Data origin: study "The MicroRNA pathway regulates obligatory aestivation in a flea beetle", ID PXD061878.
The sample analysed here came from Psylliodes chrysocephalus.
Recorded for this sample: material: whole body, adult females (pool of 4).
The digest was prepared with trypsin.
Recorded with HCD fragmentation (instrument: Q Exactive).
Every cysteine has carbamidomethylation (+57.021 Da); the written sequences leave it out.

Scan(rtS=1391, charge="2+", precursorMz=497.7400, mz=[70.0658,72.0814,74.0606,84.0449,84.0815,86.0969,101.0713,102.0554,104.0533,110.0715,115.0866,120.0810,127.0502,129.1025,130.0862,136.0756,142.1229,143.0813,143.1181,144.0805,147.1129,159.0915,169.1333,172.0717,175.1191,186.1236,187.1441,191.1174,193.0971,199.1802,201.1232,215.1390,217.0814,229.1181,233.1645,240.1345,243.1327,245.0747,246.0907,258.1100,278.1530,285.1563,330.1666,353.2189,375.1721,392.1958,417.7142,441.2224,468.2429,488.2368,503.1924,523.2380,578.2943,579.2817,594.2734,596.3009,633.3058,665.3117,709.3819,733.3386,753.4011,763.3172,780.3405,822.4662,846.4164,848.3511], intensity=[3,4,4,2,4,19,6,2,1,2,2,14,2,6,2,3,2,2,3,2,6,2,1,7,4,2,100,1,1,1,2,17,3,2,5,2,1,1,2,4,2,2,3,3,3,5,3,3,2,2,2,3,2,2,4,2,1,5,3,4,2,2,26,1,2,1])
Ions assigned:
ion	m/z
y1 +K	147.1129
y2 +M	278.1530
y3 +N	392.1958
y4 +M	523.2380
y5 +A	594.2734
y6 +A	665.3117
y7 +D	780.3405
b2 +TI	215.1390
b3 +D	330.1666
y1-H2O	129.1025
y1-NH3	130.0862
y3-NH3	375.1721
y7-NH3	763.3172
a1	74.0606
a2	187.1441
AA-CO internal	115.0866
AA internal	143.0813
ID-CO internal	201.1232
ID internal	229.1181
MN internal	246.0907
DAA internal	258.1100
immonium K-NH3	84.0815
immonium L/I	86.0969
immonium M	104.0533
Top hit: TIDAAMNMK
How sure: almost certain
Alternative assignments: -
Monoisotopic mass: 993.4623 Da
Explained intensity: 66%
Backbone bonds with an ion: 7 of 8
Precursor neutral mass: 993.465 Da